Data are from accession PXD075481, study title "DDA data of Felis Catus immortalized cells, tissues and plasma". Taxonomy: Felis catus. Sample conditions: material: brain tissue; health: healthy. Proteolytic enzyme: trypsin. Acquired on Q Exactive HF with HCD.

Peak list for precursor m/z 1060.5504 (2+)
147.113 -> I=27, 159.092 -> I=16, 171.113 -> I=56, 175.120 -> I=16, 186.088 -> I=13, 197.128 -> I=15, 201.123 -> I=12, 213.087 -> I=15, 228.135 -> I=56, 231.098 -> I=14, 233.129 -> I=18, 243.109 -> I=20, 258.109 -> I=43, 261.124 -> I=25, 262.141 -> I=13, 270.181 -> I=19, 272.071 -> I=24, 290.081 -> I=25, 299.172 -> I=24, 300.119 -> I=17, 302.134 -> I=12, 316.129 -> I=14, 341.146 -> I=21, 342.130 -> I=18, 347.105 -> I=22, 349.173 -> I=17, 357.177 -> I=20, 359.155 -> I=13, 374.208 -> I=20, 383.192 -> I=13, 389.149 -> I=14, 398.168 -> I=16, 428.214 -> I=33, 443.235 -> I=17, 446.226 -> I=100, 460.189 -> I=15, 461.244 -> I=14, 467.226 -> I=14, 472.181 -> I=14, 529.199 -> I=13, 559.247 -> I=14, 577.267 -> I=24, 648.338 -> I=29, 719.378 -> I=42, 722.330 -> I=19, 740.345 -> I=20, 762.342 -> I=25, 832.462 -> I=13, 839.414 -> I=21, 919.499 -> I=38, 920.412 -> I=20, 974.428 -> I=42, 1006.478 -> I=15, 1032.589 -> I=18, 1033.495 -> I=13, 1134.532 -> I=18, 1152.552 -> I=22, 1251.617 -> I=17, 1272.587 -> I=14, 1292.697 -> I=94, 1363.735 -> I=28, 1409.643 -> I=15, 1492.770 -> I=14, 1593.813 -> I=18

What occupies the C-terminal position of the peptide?
K (lysine).

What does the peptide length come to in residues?
19 residues.

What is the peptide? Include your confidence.
VAVQETEAPYISIAC(+57.02)DLIK
Match probability: 0.99

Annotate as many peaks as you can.
147.113 (y1), 171.113 (b2), 270.181 (b3), 299.172 (int. AVQ), 302.134 (int. TEA), 341.146 (int. QET-H2O), 347.105 (int. AC(+57.02)D), 357.177 (int. VQE), 359.155 (int. QET), 374.208 (int. PYI), 389.149 (int. C(+57.02)DL), 428.214 (int. AVQE), 460.189 (int. IAC(+57.02)D), 461.244 (int. PYIS), 648.338 (y5), 719.378 (y6), 740.345 (b7-NH3), 832.462 (y7), 919.499 (y8), 1032.589 (y9), 1292.697 (y11), 1363.735 (y12), 1492.770 (y13), 1593.813 (y14)

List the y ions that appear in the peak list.
y1, y5, y6, y7, y8, y9, y11, y12, y13 and y14.

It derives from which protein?
Reticulon (RTN4, A0ABI7VS56), residues 685 to 703.